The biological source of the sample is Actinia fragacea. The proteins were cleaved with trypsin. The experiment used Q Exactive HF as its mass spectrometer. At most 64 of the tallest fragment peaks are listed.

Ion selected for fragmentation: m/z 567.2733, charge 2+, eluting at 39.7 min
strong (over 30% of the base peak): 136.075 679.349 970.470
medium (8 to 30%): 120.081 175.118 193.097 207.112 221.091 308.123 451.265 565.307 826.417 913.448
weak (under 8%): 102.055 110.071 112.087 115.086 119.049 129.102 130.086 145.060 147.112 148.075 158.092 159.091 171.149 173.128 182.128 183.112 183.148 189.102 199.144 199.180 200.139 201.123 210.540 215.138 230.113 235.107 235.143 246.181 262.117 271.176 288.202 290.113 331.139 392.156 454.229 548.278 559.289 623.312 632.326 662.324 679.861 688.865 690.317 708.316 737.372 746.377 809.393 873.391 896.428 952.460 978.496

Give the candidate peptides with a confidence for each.
YGSFNNYIR
Conf.: 99%

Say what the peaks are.
* 112.087 = imm. R-NH3
* 120.081 = imm. F
* 136.075 = imm. Y
* 145.060 = GS internal
* 158.092 = y1-NH3
* 175.118 = y1
* 193.097 = a2
* 207.112 = SF-CO internal
* 221.091 = b2
* 235.107 = SF internal
* 262.117 = FN internal
* 271.176 = y2-NH3
* 288.202 = y2
* 290.113 = b3-H2O
* 308.123 = b3
* 392.156 = NNY internal
* 451.265 = y3
* 548.278 = y4-NH3
* 565.307 = y4
* 662.324 = y5-NH3
* 679.349 = y5
* 809.393 = y6-NH3
* 826.417 = y6
* 896.428 = y7-NH3
* 913.448 = y7
* 952.460 = y8-H2O
* 970.470 = y8

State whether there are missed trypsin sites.
Count: 0.